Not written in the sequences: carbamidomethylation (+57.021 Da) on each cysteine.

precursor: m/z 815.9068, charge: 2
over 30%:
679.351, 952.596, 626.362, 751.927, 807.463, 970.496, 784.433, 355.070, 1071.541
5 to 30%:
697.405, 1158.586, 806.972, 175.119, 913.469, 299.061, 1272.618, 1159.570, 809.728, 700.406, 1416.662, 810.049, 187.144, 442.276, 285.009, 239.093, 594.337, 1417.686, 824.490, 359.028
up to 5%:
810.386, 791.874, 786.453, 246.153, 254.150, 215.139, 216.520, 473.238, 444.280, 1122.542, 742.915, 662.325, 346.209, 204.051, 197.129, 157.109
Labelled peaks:
175.12 y1
246.15 y2
442.28 y4
626.36 y6
697.41 y7
784.43 y8
913.47 y9
970.50 y10
1071.54 y11
1158.59 y12
1272.62 y13
1416.66 y15
215.14 b2
473.24 b5
157.11 y1-H2O
197.13 b2-H2O
254.15 b3-H2O
187.14 a2
Ranking:
#1 ITGSNSTGESAPSPVAR [secure]
Mass error: +2.0 ppm
Share of listed intensity explained: 41%
Bonds covered: 12 of 16
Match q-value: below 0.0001
From protein: Fibronectin type-III domain-containing protein (FRAAL4350, Q0RHN4)
Taxon: Frankia alni
Observed mass: 1629.799 Da
Residues the ladder does not order: I1-T2, G3-S4, P12-S13, P14-V15

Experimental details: The sample analysed here came from Frankia alni ACN14a. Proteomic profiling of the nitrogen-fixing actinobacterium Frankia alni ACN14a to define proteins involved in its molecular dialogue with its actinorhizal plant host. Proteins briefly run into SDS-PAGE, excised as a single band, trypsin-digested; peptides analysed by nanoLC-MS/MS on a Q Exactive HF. The sample: strain: ACN14a. Proteins were subjected to digestion with trypsin.